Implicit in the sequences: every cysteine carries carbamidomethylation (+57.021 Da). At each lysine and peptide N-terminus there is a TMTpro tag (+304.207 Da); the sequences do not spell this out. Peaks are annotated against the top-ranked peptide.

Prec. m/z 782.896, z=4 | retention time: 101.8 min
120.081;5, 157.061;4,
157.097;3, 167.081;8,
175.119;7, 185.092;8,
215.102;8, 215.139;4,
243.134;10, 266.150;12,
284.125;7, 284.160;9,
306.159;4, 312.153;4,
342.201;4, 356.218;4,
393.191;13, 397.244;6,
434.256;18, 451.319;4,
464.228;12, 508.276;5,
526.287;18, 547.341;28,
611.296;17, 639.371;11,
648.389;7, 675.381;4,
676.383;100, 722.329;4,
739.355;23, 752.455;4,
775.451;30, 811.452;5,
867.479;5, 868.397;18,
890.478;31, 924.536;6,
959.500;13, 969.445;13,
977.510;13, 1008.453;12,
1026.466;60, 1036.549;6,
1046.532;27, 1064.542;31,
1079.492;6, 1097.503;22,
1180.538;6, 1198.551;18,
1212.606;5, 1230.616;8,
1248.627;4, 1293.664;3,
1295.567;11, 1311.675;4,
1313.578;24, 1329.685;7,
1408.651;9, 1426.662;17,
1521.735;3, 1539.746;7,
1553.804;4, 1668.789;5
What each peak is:
imm F 120.08
internal-SP-CO 157.10
internal-SP-H2O 167.08
y1 175.12
internal-SP 185.09
internal-VD 215.10
internal-IE-CO 215.14
internal-IE 243.13
internal-PSV-H2O 266.15
internal-PSV 284.16
y2 306.16
internal-IEV 342.20
internal-LEI 356.22
y3 393.19
internal-PSVL 397.24
b1 434.26
y4 464.23
internal-PSVLE 526.29
b2 547.34
y5 611.30
internal-PSVLEI 639.37
a3 648.39
b3 676.38
y6-NH3 722.33
y6 739.36
b4 775.45
y7 868.40
b5 890.48
b6-H2O 959.50
y8 969.45
b6 977.51
y9-H2O 1008.45
y9 1026.47
a7 1036.55
b7-H2O 1046.53
b7 1064.54
y10-H2O 1079.49
y10 1097.50
y11-H2O 1180.54
y11 1198.55
b9-H2O 1230.62
b9 1248.63
y12-H2O 1295.57
y12 1313.58
b10-H2O 1329.69
y13-H2O 1408.65
y13 1426.66
y14-H2O 1521.74
y14 1539.75
y15 1668.79
Peptide: EIEVDSSPSVLEILDTAGTEQFASMR (confidence 0.99)
Modified residues: only the fixed ones
Chemical formula: C128[13C]7H219N31[15N]2O49S
Theoretical neutral mass: 3127.5556 Da
Explained intensity: 92%
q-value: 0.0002
Order not shown by the fragments: P8-S9, V10-L11

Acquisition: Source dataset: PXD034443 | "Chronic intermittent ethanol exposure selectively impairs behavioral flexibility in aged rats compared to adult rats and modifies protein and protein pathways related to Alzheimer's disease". Sample origin: Rattus norvegicus. Sample details: material: hippocampus; time: aged (70 weeks old at start); tmt mix: ethanol gavage and water gavage rats; fraction: 17. Enzyme used for proteolysis: trypsin. Acquisition was done on Q Exactive HF.